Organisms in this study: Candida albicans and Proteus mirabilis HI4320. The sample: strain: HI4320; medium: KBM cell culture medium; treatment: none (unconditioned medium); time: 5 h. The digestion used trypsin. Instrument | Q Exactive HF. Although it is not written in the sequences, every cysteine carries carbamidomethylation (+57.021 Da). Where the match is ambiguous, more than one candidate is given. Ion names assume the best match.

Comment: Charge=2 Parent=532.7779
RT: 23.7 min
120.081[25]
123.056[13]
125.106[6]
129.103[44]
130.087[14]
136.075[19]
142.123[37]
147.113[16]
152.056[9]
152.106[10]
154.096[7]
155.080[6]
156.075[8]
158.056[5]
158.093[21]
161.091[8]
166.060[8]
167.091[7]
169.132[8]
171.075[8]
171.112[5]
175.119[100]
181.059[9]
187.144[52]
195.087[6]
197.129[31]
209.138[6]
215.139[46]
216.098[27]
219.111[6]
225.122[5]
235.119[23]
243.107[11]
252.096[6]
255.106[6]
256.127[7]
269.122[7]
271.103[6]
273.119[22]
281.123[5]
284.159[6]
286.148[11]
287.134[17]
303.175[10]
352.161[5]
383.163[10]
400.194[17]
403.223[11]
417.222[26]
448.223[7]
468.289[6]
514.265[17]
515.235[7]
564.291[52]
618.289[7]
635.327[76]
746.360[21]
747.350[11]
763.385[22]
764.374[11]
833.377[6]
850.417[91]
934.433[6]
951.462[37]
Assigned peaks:
- y1 +R, 175.119
- y2 +Q, 303.175
- y3 +N, 417.222
- y4 +F, 564.291
- y5 +A, 635.327
- y6 +Q, 763.385
- y7 +S, 850.417
- y8 +T, 951.462
- b2 +IT, 215.139
- y1-NH3, 158.093
- y2-NH3, 286.148
- y3-NH3, 400.194
- y6-NH3, 746.360
- y8-NH3, 934.433
- b2-H2O, 197.129
- b3-H2O, 284.159
- a2, 187.144
- internal SQ, 216.098
- internal AF, 219.111
- internal SQA, 287.134
- immonium F, 120.081
Top candidate: ITSQAFNQR
Estimated confidence: very high
Modified residues: none
Precursor mass error: +0.2 ppm
Intensity explained: 61%
Cleavages seen: 8 of 8
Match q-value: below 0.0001
From protein: Ribosomal RNA small subunit methyltransferase A (rsmA, B4F2I2)
Taxon: Proteus mirabilis